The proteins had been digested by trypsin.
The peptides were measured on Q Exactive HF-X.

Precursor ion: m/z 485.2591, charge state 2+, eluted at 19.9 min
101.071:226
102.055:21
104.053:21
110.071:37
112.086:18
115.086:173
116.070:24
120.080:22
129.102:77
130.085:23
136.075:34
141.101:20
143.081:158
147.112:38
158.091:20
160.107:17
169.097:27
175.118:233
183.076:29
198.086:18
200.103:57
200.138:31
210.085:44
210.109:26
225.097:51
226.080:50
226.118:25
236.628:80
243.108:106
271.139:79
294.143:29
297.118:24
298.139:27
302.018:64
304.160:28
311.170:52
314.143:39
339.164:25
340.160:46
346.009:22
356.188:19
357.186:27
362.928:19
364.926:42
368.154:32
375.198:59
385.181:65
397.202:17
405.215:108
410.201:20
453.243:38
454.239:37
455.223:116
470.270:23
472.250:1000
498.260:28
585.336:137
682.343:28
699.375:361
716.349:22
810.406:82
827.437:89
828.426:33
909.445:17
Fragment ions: 175.12 (y1), 304.16 (y2), 375.20 (y3), 472.25 (y4), 236.63 (y4(2+)), 585.34 (y5), 699.38 (y6), 827.44 (y7), 143.08 (b2), 271.14 (b3), 385.18 (b4), 498.26 (b5), 158.09 (y1-17), 357.19 (y3-18), 454.24 (y4-18), 455.22 (y4-17), 682.34 (y6-17), 810.41 (y7-17), 405.22 (y7-18(2+)), 368.15 (b4-17), 115.09 (a2), 470.27 (a5), 141.10 (int. PA-28), 169.10 (int. PA), 200.10 (int. AQ), 243.11 (int. QN), 298.14 (int. PAE), 314.14 (int. AQN), 356.19 (int. QNI), 453.24 (int. QNIP), 101.07 (Q immonium), 102.06 (E immonium), 112.09 (R-17 immonium)
Candidate peptides:
#1 AAQNIPAER: near certain
Modifications: none
Theoretical neutral mass: 968.5039 Da
Explained intensity: 78%
Cleavages seen: 7 of 8
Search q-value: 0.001
Residues the ladder does not order: none